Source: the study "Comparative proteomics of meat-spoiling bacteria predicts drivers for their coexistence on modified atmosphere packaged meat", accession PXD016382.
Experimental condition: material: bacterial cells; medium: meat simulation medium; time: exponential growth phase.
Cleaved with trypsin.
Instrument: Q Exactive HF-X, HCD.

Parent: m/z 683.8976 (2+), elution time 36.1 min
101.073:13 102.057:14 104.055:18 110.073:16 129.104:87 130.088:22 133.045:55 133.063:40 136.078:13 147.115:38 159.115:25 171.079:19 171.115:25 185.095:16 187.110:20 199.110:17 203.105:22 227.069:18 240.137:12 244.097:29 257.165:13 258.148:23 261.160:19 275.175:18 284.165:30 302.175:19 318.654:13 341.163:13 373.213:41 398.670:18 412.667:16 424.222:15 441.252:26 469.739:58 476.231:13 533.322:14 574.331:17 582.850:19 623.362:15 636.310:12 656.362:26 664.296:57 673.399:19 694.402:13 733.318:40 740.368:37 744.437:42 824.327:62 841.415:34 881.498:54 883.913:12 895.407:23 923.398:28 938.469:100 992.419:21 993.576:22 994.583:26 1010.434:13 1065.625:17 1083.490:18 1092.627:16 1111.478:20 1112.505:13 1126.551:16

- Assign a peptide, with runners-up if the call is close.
  TTVALHAVAEVQK (confidence 99%)

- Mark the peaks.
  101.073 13 imm. Q
102.057 14 imm. E
104.055 18 none
110.073 16 imm. H
129.104 87 y1-H2O
130.088 22 y1-NH3
133.045 55 none
133.063 40 none
136.078 13 none
147.115 38 y1
159.115 25 none
171.079 19 none
171.115 25 none
185.095 16 b2-H2O
187.110 20 none
199.110 17 none
203.105 22 b2
227.069 18 none
240.137 12 none
244.097 29 none
257.165 13 y2-H2O
258.148 23 y2-NH3
261.160 19 none
275.175 18 y2
284.165 30 b3-H2O
302.175 19 b3
318.654 13 none
341.163 13 none
373.213 41 b4
398.670 18 none
412.667 16 none
424.222 15 none
441.252 26 y8 2+
469.739 58 none
476.231 13 none
533.322 14 none
574.331 17 y5
582.850 19 y11 2+
623.362 15 b6
636.310 12 none
656.362 26 none
664.296 57 none
673.399 19 y6
694.402 13 b7
733.318 40 none
740.368 37 none
744.437 42 y7
824.327 62 none
841.415 34 none
881.498 54 y8
883.913 12 none
895.407 23 none
923.398 28 none
938.469 100 none
992.419 21 none
993.576 22 none
994.583 26 y9
1010.434 13 none
1065.625 17 y10
1083.490 18 none
1092.627 16 b11
1111.478 20 none
1112.505 13 none
1126.551 16 none
Likely interfering peptide: FRGDGMC[Carbamidomethyl]VSTPTGSTAYNK, charge 3, m/z 683.65; its peaks: y2 261.160, y3 424.222, b4 476.231, b6 664.296, y7 740.368, b7 824.327, y8 841.415, b8 923.398, y9 938.469, b9 1010.434, b10 1111.478, y11 1126.551